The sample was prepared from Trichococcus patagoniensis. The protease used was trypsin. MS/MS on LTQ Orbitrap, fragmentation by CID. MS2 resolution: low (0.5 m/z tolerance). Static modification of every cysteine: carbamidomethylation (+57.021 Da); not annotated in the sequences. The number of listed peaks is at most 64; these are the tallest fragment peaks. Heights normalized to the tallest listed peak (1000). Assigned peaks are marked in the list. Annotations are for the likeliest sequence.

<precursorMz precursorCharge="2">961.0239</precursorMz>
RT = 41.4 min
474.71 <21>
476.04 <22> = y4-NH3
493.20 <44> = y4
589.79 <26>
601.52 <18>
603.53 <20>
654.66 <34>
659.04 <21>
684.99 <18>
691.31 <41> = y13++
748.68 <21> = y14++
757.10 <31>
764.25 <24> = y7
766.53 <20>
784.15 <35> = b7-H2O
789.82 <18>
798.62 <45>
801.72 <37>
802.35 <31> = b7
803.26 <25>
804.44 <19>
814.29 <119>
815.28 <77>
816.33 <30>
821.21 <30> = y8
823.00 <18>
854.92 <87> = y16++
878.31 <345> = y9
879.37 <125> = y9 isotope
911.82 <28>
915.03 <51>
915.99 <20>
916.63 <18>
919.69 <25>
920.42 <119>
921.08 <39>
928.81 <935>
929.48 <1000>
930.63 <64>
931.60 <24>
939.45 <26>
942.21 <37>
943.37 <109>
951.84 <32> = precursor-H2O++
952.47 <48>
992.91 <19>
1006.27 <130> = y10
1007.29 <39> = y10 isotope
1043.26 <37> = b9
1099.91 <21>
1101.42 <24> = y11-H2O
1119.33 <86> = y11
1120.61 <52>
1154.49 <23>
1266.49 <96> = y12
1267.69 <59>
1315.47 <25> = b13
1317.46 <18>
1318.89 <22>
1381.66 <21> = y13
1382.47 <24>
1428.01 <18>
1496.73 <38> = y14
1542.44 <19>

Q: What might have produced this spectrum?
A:
1) VLIVDDFLKGGGTINGM[Oxidation]R (prob. 99%)

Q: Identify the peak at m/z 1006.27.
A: The ion y10 gives the peak at m/z 1006.27; it corresponds to the last 10 residues (KGGGTINGMR), charge 1+.

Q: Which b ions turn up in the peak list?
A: b7, b9 and b13.

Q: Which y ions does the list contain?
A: y4, y7, y8, y9, y10, y11, y12, y13, y14 and y16.